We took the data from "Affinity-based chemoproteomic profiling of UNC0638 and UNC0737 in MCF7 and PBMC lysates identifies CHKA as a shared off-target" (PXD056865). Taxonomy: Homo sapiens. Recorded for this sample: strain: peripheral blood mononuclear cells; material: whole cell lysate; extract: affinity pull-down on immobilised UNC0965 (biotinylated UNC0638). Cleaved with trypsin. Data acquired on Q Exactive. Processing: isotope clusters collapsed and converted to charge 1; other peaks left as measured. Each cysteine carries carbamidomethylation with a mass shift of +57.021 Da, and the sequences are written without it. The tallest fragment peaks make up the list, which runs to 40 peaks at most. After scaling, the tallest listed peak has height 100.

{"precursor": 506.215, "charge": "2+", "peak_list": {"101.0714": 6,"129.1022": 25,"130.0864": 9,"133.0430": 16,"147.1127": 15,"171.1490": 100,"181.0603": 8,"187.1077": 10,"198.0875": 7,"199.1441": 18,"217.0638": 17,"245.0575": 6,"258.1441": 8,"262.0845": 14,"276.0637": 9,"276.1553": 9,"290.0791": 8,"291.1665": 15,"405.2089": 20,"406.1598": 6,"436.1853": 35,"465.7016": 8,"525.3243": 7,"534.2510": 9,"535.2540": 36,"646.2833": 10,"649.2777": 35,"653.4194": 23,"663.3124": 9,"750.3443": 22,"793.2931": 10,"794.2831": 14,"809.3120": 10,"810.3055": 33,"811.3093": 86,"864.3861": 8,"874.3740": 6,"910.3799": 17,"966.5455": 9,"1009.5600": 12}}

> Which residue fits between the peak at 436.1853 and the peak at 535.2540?
Taking the difference yields 99.0687, in agreement with valine (V), residue mass 99.0684.

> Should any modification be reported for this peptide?
Yes, the peptide is modified: oxidation on M1.

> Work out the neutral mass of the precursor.
Take the m/z, subtract 1.00728, multiply what remains by 2, and you get 1010.415 Da.

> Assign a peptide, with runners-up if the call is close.
M(ox)NSQVCEK [99%]

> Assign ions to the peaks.
- 101.07: imm. Q
- 129.10: y1-18
- 130.09: y1-17
- 133.04: imm. C(cam)
- 147.11: y1
- 198.09: b2-64
- 245.06: b2-17
- 258.14: y2-18
- 262.08: b2
- 276.16: y2
- 436.19: y3
- 535.25: y4
- 646.28: y5-17
- 663.31: y5
- 750.34: y6
- 864.39: y7

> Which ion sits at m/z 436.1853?
The peak at m/z 436.1853 comes from y3, that is, the last 3 residues (CEK), charge 1+.

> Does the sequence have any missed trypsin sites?
Zero missed sites.